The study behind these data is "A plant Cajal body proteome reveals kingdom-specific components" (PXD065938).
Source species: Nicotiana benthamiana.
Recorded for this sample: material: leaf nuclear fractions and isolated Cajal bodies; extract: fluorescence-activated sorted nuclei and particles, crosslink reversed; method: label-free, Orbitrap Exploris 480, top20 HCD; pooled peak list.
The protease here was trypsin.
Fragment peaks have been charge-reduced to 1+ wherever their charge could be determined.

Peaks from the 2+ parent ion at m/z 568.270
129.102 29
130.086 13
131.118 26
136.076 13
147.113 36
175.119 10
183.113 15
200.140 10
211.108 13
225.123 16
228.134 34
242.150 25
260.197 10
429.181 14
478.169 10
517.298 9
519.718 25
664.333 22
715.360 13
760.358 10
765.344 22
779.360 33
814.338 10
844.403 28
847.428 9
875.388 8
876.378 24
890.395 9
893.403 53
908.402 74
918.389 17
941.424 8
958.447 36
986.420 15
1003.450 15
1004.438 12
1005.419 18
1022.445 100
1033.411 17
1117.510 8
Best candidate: INEDM[Oxidation]EQLK
Certainty: 0.99
Runners-up: none
Mods: oxidation on M5
Molecular formula: C46H78N12O19S
Calculated mass: 1134.5227 Da
Share of listed intensity explained: 60%
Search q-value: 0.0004
Order not shown by the fragments: E6-Q7
Assignments:
ion	m/z
y1-18	129.102
y1-17	130.086
y1	147.113
a2	200.140
b2-17	211.108
b2	228.134
int(QL)	242.150
y2	260.197
y4	517.298
y5	664.333
y6-64	715.360
y6	779.360
y7-64	844.403
y7-18	890.395
y7	908.402
y8-64	958.447
y8-18	1004.438
y8-17	1005.419
y8	1022.445